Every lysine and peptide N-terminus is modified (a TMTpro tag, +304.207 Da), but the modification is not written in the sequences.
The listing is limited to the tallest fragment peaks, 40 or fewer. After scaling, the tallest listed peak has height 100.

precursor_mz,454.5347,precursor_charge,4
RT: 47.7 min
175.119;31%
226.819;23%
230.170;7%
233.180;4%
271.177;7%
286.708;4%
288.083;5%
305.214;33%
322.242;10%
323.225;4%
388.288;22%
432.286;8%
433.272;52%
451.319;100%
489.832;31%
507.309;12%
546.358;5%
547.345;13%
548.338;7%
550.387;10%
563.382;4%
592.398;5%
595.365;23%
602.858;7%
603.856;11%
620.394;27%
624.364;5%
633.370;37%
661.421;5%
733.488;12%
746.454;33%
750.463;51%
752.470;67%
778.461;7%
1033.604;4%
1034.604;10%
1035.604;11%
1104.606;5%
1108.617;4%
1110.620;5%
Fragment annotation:
* 451.319 = y1 +K
* 550.387 = y2 +V
* 433.272 = b1 +Q
* 546.358 = b2 +L
* 489.832 = b3^2 +K
* 547.345 = b4^2 +D
* 633.370 = b6^2 +GD
* 624.364 = b6-H2O^2
* 288.083 = DGD internal
* 661.421 = LKD internal
* 305.214 = whole tag
Sequence: QLKDGDVK (0.99)
Modifications: only the fixed ones
Theoretical neutral mass: 1814.1083 Da
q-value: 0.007
Protein: Molybdopterin oxidoreductase, iron-sulfur binding subunit (hmoA, Q6MML9)
Residues: 950-957
Measured neutral mass: 1814.110 Da

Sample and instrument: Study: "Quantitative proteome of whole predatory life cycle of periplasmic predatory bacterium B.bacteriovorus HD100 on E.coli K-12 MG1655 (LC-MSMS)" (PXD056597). In terms of species, the sample is from Bdellovibrio bacteriovorus HD100. Conditions of this sample: strain: HD100 and K-12 MG1655; material: cell pellet; genotype: wild type; medium: Ca/HEPES buffer. Cleavage enzyme: trypsin. The experiment used Orbitrap Fusion Lumos as its mass spectrometer.